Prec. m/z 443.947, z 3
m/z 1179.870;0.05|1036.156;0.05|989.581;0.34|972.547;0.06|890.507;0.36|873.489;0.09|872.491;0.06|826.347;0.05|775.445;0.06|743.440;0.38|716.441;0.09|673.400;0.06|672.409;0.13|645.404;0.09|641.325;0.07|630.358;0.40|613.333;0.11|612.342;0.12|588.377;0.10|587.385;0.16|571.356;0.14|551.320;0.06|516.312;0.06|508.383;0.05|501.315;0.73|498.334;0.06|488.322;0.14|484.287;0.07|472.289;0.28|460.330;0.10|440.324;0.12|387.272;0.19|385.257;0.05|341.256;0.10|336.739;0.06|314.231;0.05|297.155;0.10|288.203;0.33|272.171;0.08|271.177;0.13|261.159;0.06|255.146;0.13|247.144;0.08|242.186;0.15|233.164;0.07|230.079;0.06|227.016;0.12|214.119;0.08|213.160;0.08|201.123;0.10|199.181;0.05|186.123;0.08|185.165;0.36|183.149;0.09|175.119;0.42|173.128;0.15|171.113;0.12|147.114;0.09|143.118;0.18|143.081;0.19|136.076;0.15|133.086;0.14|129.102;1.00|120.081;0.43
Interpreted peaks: 120.081 (F immonium); 175.119 (y1); 185.165 (a2); 186.123 (internal-NV-CO); 213.160 (b2); 214.119 (internal-NV); 233.164 (internal-FL-CO); 242.186 (internal-LK); 247.144 (internal-VF); 261.159 (internal-FL); 271.177 (y2-NH3); 288.203 (y2); 341.256 (b3); 387.272 (y3); 440.324 (b4); 472.289 (b8²⁺); 484.287 (y4-NH3); 488.322 (internal-LKVF); 501.315 (y4); 612.342 (y5-H2O); 613.333 (y5-NH3); 630.358 (y5); 743.440 (y6); 872.491 (y7-H2O); 873.489 (y7-NH3); 890.507 (y7); 972.547 (y8-NH3); 989.581 (y8)
Candidate: VLKVFLENVIR (confidence 99%)
PTMs: none
Elemental formula: C63H108N16O15
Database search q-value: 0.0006
Organism: Homo sapiens
Specificity: one end was not made by the enzyme
Order not fixed by the main ion series: V1-L2

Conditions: Biological source: Homo sapiens. Cleavage enzyme: trypsin. These are HCD spectra acquired on Orbitrap Exploris 480.